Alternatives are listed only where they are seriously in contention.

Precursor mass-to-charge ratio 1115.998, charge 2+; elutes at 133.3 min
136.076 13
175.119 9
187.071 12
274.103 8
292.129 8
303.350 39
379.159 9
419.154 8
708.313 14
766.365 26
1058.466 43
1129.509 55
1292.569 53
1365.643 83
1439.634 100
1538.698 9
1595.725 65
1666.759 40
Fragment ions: 175.12 = y_1 | 766.37 = y_7 | 1058.47 = y_9 | 1129.51 = y_10 | 1292.57 = y_11 | 1439.63 = y_12 | 1538.70 = y_13 | 1595.73 = y_14 | 1666.76 = y_15 | 187.07 = b_2 | 274.10 = b_3 | 419.15 = b_4-H2O | 292.13 = internal-YQ | 379.16 = internal-SYQ | 136.08 = imm Y
Best hit: GESYQAGVFYAYEGC[+57.0215]GLGFR
Estimated confidence: high, 99%
PTMs: carbamidomethylation on C15
Intensity explained: 77%
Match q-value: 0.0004
Observed mass: 2229.981 Da

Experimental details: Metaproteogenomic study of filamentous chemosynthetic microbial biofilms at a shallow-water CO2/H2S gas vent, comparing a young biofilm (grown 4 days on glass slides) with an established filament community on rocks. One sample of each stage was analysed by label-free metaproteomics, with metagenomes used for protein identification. Sample conditions: organism: microbial mat metagenome (Epsilon- and Gammaproteobacteria); material: filamentous microbial biofilm; setting: shallow-water marine gas vent, about 3 m depth; extract: total protein, Laemmli buffer and urea, in-gel trypsin digest; method: label-free nanoLC-MS/MS, C18, Q Exactive HF, data-dependent acquisition. Proteolysis: trypsin.